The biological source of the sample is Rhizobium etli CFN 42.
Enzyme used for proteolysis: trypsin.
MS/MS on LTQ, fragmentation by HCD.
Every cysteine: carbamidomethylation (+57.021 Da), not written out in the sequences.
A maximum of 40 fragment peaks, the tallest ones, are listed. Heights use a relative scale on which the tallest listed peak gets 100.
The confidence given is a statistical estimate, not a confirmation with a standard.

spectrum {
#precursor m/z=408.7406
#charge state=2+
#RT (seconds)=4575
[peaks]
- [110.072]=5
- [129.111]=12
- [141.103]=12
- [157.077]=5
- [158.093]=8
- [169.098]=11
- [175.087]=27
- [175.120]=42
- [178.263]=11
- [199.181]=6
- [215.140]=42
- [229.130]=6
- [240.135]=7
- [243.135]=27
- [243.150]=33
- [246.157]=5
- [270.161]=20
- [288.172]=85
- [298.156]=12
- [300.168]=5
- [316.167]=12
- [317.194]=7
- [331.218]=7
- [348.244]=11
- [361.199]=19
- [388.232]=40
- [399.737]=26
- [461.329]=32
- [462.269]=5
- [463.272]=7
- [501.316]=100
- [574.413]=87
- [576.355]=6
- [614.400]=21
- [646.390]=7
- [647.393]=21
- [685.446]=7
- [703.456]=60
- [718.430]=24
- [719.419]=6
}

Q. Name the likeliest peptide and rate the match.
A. MLAIAAAR 98%

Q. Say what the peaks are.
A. {"158.093": "y1-NH3", "175.120": "y1", "229.130": "y2-NH3", "246.157": "y2", "288.172": "a3", "298.156": "b3-H2O", "300.168": "y3-NH3", "316.167": "b3", "317.194": "y3", "388.232": "y4", "399.737": "precursor-H2O++", "501.316": "y5"}

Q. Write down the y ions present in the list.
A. y1, y2, y3, y4 and y5.

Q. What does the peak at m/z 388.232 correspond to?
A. The m/z 388.232 peak is y4, meaning the last 4 residues (AAAR), charge 1+.